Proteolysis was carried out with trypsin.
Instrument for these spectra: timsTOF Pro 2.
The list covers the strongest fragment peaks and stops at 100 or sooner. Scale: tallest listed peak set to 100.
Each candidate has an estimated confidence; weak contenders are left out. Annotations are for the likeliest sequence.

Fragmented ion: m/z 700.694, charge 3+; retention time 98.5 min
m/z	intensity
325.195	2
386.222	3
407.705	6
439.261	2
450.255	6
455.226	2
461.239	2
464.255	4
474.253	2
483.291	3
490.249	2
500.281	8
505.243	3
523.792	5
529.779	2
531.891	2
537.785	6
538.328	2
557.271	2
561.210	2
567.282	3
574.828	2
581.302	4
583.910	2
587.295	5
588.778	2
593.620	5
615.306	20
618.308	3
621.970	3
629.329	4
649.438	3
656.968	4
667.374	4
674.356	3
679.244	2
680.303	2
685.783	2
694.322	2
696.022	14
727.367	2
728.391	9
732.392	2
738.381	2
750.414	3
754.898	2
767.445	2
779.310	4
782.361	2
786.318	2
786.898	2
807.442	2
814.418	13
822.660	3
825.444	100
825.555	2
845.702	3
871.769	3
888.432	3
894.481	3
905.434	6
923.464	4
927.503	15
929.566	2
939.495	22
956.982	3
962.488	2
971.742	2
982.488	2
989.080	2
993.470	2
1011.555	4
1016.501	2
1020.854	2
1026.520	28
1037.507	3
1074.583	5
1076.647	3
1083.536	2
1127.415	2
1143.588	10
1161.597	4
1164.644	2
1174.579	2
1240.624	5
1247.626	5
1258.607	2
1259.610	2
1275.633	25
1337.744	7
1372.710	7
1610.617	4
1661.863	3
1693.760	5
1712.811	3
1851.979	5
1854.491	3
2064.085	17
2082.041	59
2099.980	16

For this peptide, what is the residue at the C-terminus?
Arginine [R].

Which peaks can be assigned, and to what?
500.281 [y4]; 615.306 [y5 +D]; 728.391 [y6 +L]; 825.444 [y7 +P]; 939.495 [y8 +N]; 1026.520 [y9 +S]; 587.295 [y10++ +F]; 888.432 [y15++]; 439.261 [b4]; 538.328 [b5 +V]; 667.374 [b6 +Q(deam)]; 814.418 [b7 +M(ox)]; 407.705 [b7++]; 927.503 [b8 +L]; 464.255 [b8++]; 537.785 [b9++ +F]; 1161.597 [b10 +S]; 581.302 [b10++]; 1275.633 [b11 +N]; 1372.710 [b12 +P]; 807.442 [y7-H2O]; 461.239 [y8-H2O++]; 505.243 [y9-NH3++]; 750.414 [b7-CH4SO]; 1143.588 [b10-H2O]; 1258.607 [b11-NH3]; 1712.811 [b15-NH3]; 905.434 [b16-NH3++]; 1259.610 [b11-NH3 iso1]

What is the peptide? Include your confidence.
KPVNVQ(deam)M(ox)LFSNPLDEPVR [high]; KPVN(deam)VQM(ox)LFSNPLDEPVR [very low]
Localization is not certain.

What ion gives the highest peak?
Peak at m/z 825.444, assigned y7: the last 7 residues (PLDEPVR), charge 1+.

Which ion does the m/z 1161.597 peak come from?
The ion observed at m/z 1161.597 is b10. It represents the first 10 residues (KPVNVQMLFS), charge 1+.

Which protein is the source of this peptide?
Protein-glutamine gamma-glutamyltransferase E (TGM3, Q08188), residues 609 to 626.